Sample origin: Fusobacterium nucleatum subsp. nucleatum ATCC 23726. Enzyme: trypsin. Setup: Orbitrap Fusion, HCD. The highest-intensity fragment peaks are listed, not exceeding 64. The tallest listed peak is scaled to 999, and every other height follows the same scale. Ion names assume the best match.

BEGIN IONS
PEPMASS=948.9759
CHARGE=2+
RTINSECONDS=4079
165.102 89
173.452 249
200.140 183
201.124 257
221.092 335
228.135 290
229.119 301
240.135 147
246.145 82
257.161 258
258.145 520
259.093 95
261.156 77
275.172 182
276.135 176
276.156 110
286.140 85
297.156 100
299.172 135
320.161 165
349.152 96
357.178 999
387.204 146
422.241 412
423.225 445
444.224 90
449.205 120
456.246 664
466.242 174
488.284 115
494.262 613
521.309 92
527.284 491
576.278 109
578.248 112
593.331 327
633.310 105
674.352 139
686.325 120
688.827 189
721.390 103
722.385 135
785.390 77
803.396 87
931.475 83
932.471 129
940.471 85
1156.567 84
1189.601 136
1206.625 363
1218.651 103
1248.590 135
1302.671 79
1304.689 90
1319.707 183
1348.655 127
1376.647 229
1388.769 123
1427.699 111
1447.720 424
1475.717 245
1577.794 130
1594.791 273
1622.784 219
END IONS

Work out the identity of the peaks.
ion	m/z
y2 +QK	275.17
y3 +F	422.24
y4 +V	521.31
y10	1206.63
y11 +I	1319.71
y13 +EE	1577.79
b2 +YG	221.09
b3 +V	320.16
b4 +E	449.21
b5 +E	578.25
b11	1248.59
b12 +Q	1376.65
b12++	688.83
b13 +V	1475.72
b14 +F	1622.78
y2-H2O	257.16
y2-NH3	258.15
y10-NH3	1189.60
y11-NH3	1302.67
a12	1348.66
a13	1447.72
a14	1594.79
precursor-NH3++	940.47
GVE internal	286.14
GTRE internal	444.22

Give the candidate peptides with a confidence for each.
YGVEEIGTRENQVFQK
Assignment confidence: 0.99

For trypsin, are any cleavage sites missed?
1 missed, following R9.

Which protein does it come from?
Autotransporter domain-containing protein (HMPREF0397_1414, D5RDX9), residues 2012 to 2027.

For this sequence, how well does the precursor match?
Error in ppm: -0.3 (calculated m/z 948.9761).

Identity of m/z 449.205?
m/z 449.205: b4, the first 4 residues (YGVE), charge 1+.